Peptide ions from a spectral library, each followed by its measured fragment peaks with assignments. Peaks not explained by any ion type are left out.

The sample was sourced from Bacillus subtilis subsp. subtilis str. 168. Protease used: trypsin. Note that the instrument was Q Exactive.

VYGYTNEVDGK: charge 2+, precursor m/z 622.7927
m/z:102.055, i:3, annotation:imm E; m/z:129.102, i:21, annotation:y(1)-H2O; m/z:130.087, i:13, annotation:y(1)-NH3; m/z:136.076, i:100, annotation:imm Y; m/z:147.113, i:22, annotation:y(1); m/z:204.135, i:7, annotation:y(2); m/z:235.144, i:66, annotation:a(2); m/z:263.140, i:14, annotation:b(2)
m/z:319.161, i:4, annotation:y(3); m/z:320.160, i:5, annotation:b(3); m/z:418.232, i:6, annotation:y(4); m/z:762.367, i:7, annotation:y(7); m/z:1145.511, i:3, annotation:y(10)
Reliability: very high

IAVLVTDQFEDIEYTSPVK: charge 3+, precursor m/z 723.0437
m/z:101.071, i:15, annotation:imm Q; m/z:102.055, i:17, annotation:imm E; m/z:120.081, i:94, annotation:imm F; m/z:129.102, i:15, annotation:y(1)-H2O; m/z:130.086, i:16, annotation:y(1)-NH3; m/z:136.076, i:69, annotation:imm Y; m/z:147.113, i:35, annotation:y(1); m/z:157.134, i:32, annotation:a(2)
m/z:169.134, i:16, annotation:int PV-CO; m/z:171.113, i:6, annotation:int AV; m/z:185.093, i:6, annotation:int SP; m/z:185.129, i:73, annotation:b(2); m/z:185.165, i:20, annotation:int VL-CO; m/z:197.129, i:13, annotation:int PV; m/z:201.124, i:34, annotation:int VT; m/z:213.160, i:27, annotation:int VL
m/z:215.140, i:15, annotation:int IE-CO; m/z:217.082, i:13, annotation:int TD; m/z:227.067, i:6, annotation:int ED-H2O; m/z:229.119, i:8, annotation:int DI; m/z:243.135, i:6, annotation:int IE; m/z:244.093, i:18, annotation:int DQ; m/z:245.077, i:7, annotation:int ED; m/z:246.181, i:8, annotation:y(2)
m/z:277.119, i:11, annotation:int FE; m/z:284.197, i:90, annotation:b(3); m/z:343.234, i:77, annotation:y(3); m/z:345.140, i:22, annotation:int TDQ; m/z:358.159, i:5, annotation:int EDI; m/z:369.288, i:12, annotation:a(4); m/z:383.266, i:30, annotation:int AVLV; m/z:392.145, i:9, annotation:int FED
m/z:397.281, i:48, annotation:b(4); m/z:412.255, i:6, annotation:y(4)-H2O; m/z:430.267, i:59, annotation:y(4); m/z:468.355, i:6, annotation:a(5); m/z:496.352, i:24, annotation:b(5); m/z:531.314, i:37, annotation:y(5); m/z:694.378, i:69, annotation:y(6); m/z:805.410, i:15, annotation:y(7)-H2O
m/z:823.421, i:100, annotation:y(7); m/z:840.482, i:13, annotation:b(8); m/z:936.506, i:21, annotation:y(8); m/z:1051.530, i:54, annotation:y(9); m/z:1162.560, i:7, annotation:y(10)-H2O; m/z:1180.579, i:29, annotation:y(10); m/z:1231.623, i:13, annotation:b(11)
Reliability: very high